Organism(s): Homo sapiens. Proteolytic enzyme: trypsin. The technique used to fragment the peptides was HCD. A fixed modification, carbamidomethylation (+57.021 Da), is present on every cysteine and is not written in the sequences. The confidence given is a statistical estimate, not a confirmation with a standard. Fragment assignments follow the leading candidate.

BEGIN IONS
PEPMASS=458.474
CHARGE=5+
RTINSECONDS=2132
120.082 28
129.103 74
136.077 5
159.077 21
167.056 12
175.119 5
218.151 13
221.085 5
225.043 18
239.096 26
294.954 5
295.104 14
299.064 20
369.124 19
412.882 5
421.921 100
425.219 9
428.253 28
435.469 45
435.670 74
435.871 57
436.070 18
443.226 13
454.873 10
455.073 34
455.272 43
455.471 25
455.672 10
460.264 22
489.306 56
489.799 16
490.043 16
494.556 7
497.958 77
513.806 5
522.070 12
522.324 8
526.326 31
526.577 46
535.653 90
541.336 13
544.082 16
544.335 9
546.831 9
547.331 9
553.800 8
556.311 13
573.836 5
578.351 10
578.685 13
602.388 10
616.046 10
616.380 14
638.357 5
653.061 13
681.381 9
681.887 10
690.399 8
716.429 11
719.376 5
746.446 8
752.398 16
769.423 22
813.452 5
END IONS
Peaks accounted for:
y_10+++	421.921
y_13+++	535.653
y_12+++	497.958
y_18^5 isotope	435.670
y_18^5 2nd isotope	435.871
y_18^5	435.469
precursor-NH3^5 isotope	455.272
precursor-NH3^5	455.073
imm F	120.082
precursor-NH3^5 2nd isotope	455.471
y_11+++	460.264
a_2	159.077
y_18^5 3rd isotope	436.070
y_15+++ isotope	616.380
y_14+++ isotope	578.685
b_5	556.311
b_4	443.226
precursor-NH3^5 3rd isotope	455.672
y_15+++	616.046
y_14+++	578.351
y_11-NH3++ isotope	681.887
precursor-H2O^5	454.873
y_11-NH3++	681.381
b_4-H2O	425.219
imm Y	136.077
y_1	175.119
First choice: DAKQIKIIDFGLARRYKPR, highly likely
PTMs: none
Calculated monoisotopic mass: 2287.3277 Da
Intensity explained: 56%
Organism: Homo sapiens
Order taken from the database: A2-Q4, F10-P18